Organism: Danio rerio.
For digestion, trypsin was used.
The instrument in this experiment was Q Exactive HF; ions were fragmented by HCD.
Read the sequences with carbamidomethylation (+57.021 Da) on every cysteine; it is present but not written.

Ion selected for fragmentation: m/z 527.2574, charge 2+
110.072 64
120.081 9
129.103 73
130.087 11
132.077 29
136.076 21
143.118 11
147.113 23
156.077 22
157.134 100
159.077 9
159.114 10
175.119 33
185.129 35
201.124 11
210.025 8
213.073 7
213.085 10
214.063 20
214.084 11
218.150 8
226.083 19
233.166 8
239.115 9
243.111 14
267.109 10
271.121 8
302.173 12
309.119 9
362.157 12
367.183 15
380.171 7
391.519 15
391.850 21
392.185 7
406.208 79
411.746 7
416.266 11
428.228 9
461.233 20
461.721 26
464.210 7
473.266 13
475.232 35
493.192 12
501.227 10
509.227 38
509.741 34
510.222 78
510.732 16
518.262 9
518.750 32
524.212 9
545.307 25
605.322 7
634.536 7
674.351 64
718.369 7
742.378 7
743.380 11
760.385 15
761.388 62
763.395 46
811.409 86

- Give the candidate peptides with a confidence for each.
  1. NQHEEQLR: very high

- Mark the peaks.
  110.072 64 imm. H
120.081 9 unknown
129.103 73 unknown
130.087 11 unknown
132.077 29 unknown
136.076 21 unknown
143.118 11 unknown
147.113 23 unknown
156.077 22 unknown
157.134 100 unknown
159.077 9 unknown
159.114 10 unknown
175.119 33 y1
185.129 35 unknown
201.124 11 unknown
210.025 8 unknown
213.073 7 unknown
213.085 10 unknown
214.063 20 unknown
214.084 11 unknown
218.150 8 unknown
226.083 19 b2-NH3
233.166 8 unknown
239.115 9 unknown
243.111 14 b2
267.109 10 unknown
271.121 8 unknown
302.173 12 unknown
309.119 9 unknown
362.157 12 b3-H2O
367.183 15 unknown
380.171 7 b3
391.519 15 unknown
391.850 21 unknown
392.185 7 unknown
406.208 79 y6++
411.746 7 unknown
416.266 11 y3
428.228 9 unknown
461.233 20 y7-H2O++
461.721 26 y7-NH3++
464.210 7 unknown
473.266 13 unknown
475.232 35 unknown
493.192 12 unknown
501.227 10 unknown
509.227 38 unknown
509.741 34 unknown
510.222 78 unknown
510.732 16 unknown
518.262 9 precursor-H2O++
518.750 32 precursor-NH3++
524.212 9 internal QHEE
545.307 25 y4
605.322 7 unknown
634.536 7 unknown
674.351 64 y5
718.369 7 unknown
742.378 7 unknown
743.380 11 unknown
760.385 15 unknown
761.388 62 unknown
763.395 46 unknown
811.409 86 y6

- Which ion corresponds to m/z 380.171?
  m/z 380.171 = b3; the first 3 residues (NQH), charge 1+.